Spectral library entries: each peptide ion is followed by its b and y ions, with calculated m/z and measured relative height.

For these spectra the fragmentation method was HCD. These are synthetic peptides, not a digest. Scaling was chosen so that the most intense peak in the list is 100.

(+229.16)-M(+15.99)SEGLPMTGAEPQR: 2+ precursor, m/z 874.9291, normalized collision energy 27
175.119 26 y(1)
377.206 26 b(1)
400.230 100 y(3)
464.238 5 b(2)
529.273 25 y(4)
578.793 2 y(11) 2+
593.280 21 b(3)
600.310 3 y(5)
650.302 7 b(4)
657.331 12 y(6)
758.379 9 y(7)
763.386 46 b(5)
860.439 3 b(6)
889.420 3 y(8)
986.472 51 y(9)
991.479 3 b(7)
1156.578 18 y(11)
1285.620 21 y(12)
1349.628 13 b(11)
1372.653 12 y(13)

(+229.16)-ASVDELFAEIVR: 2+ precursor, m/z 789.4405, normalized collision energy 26
175.119 48 y(1)
274.187 5 y(2)
301.207 37 b(1)
387.271 37 y(3)
388.239 13 b(2)
487.308 15 b(3)
516.314 4 y(4)
587.351 8 y(5)
602.335 100 b(4)
731.377 32 b(5)
734.420 15 y(6)
844.461 25 b(6)
847.504 27 y(7)
976.546 93 y(8)
991.530 19 b(7)
1062.567 9 b(8)
1091.573 19 y(9)
1190.642 15 y(10)
1191.609 54 b(9)
1277.674 36 y(11)
1403.762 35 b(11)

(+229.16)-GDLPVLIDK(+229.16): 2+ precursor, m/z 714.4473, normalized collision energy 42
287.192 6 b(1)
376.276 48 y(1)
402.219 100 b(2)
491.303 11 y(2)
515.303 20 b(3)
604.387 7 y(3)
612.355 8 b(4)
711.424 11 b(5)
717.471 6 y(4)
816.539 1 y(5)
824.508 7 b(6)
913.592 6 y(6)
937.592 1 b(7)
1026.676 1 y(7)
1052.619 2 b(8)

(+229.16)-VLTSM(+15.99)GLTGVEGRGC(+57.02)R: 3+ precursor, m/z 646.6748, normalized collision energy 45
175.119 57 y(1)
274.640 3 y(4) 2+
303.150 36 y(5) 2+
329.239 100 b(1)
335.150 6 y(2)
367.672 4 y(6) 2+
392.171 29 y(3)
417.206 3 y(7) 2+
442.323 66 b(2)
445.717 36 y(8) 2+
496.241 10 y(9) 2+
543.370 46 b(3)
548.272 2 y(4)
552.783 5 y(10) 2+
581.293 18 y(11) 2+
605.294 11 y(5)
630.402 45 b(4)
734.336 17 y(6)
777.438 5 b(5)
833.405 2 y(7)
834.459 10 b(6)
890.426 8 y(8)
991.474 6 y(9)
1104.558 2 y(10)
1161.579 3 y(11)

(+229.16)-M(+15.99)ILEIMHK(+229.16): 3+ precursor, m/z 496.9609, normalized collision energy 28
257.171 86 y(2) 2+
322.691 43 y(3) 2+
376.276 64 y(1)
379.233 29 y(4) 2+
490.290 14 b(2)
513.335 100 y(2)
557.304 14 b(7) 2+
603.374 7 b(3)
644.375 29 y(3)
732.416 50 b(4)
845.500 36 b(5)
976.541 14 b(6)